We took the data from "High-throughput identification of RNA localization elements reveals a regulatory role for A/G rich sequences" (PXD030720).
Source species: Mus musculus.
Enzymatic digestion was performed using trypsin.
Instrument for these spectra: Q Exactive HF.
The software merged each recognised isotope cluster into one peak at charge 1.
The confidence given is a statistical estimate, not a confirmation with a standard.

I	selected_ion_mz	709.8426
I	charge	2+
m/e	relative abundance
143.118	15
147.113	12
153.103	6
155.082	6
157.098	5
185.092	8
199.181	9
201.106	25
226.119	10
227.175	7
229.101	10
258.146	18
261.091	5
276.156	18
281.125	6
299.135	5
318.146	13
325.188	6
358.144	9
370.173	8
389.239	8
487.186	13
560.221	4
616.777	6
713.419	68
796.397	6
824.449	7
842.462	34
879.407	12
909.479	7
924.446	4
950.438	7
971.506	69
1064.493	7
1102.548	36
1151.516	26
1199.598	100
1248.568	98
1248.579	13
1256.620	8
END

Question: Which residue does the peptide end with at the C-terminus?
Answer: Residue: lysine (K).

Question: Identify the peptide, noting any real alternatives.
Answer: AVPSNASWEQAMK (0.99)

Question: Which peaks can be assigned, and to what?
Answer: a(2) = 143.118, y(1) = 147.113, b(2)-H2O = 153.103, internal PSN-H2O = 281.125, internal PSN = 299.135, internal PSNA = 370.173, y(7) = 879.407, y(8) = 950.438, y(9) = 1064.493, y(10) = 1151.516, y(11) = 1248.568

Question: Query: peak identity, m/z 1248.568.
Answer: m/z 1248.568 is labelled y(11), which refers to the last 11 residues (PSNASWEQAMK), charge 1+.

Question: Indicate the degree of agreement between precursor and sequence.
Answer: Since the calculated m/z is 709.8403, the error works out to +3.3 ppm.